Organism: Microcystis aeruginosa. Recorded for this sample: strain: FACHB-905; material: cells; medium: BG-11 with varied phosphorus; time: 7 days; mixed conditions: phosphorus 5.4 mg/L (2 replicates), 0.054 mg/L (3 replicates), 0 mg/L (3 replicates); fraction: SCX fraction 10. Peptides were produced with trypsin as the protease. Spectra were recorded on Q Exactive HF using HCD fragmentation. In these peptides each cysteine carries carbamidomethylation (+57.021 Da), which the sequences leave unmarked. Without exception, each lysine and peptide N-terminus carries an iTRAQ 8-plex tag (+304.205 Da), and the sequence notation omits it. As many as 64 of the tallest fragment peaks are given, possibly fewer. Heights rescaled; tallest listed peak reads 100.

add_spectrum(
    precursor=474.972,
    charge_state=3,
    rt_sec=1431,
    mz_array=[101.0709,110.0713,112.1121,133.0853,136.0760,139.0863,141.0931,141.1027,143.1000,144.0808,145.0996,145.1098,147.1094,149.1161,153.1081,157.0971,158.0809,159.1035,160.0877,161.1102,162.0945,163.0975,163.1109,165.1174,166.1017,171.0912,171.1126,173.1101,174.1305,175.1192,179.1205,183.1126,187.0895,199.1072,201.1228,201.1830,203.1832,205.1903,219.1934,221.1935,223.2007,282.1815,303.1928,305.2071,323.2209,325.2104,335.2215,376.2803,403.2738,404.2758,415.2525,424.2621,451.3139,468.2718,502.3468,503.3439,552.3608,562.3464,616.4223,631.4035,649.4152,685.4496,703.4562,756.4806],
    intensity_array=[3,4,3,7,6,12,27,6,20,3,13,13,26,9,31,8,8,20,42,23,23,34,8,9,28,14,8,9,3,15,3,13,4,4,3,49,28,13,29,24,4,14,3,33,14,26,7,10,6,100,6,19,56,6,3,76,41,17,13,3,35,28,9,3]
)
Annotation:
451.3139  y1
552.3608  y2
649.4152  y3
325.2104  y3(2+)
404.2758  b1
503.3439  b2
616.4223  b3
703.4562  b4
631.4035  y3-18
685.4496  b4-18
756.4806  b5-18
376.2803  a1
305.2071  tag ion
Match: VVISAPTK
How sure: 99%
Alternative assignments: n/a
PTMs: only the fixed ones | Formula: C51[13C]14H115N15[15N]2O17 | Theoretical neutral mass: 1421.9067 Da | Share of listed intensity explained: 38% | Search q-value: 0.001 | Organism: Microcystis aeruginosa | Neutral mass: 1421.894 Da | Order taken from the database: none